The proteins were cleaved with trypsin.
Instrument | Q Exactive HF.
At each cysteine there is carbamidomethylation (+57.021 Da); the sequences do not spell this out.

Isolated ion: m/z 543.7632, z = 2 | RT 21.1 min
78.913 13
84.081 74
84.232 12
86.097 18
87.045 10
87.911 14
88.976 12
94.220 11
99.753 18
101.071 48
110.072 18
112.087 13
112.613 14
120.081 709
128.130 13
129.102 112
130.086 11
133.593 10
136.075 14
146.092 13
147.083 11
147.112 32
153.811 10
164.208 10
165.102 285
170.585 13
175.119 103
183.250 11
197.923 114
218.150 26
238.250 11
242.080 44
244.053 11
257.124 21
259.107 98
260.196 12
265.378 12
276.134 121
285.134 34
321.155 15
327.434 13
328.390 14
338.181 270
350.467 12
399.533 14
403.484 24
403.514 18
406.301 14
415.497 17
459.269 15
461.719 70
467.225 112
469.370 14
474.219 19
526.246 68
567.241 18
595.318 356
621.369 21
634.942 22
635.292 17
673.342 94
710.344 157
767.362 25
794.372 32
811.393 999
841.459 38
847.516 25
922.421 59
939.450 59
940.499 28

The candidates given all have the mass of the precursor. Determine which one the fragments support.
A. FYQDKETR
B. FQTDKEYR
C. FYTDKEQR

B

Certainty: near certain
Assigned peaks:
84.08: imm K-NH3
101.07: imm Q
112.09: imm R-NH3
120.08: imm F
136.08: imm Y
175.12: y1
259.11: b2-NH3
276.13: b2
321.16: y2-NH3
338.18: y2
461.72: y7-NH3++
467.23: y3
474.22: internal-TDKE
595.32: y4
710.34: y5
794.37: y6-NH3
811.39: y6
922.42: y7-NH3
939.45: y7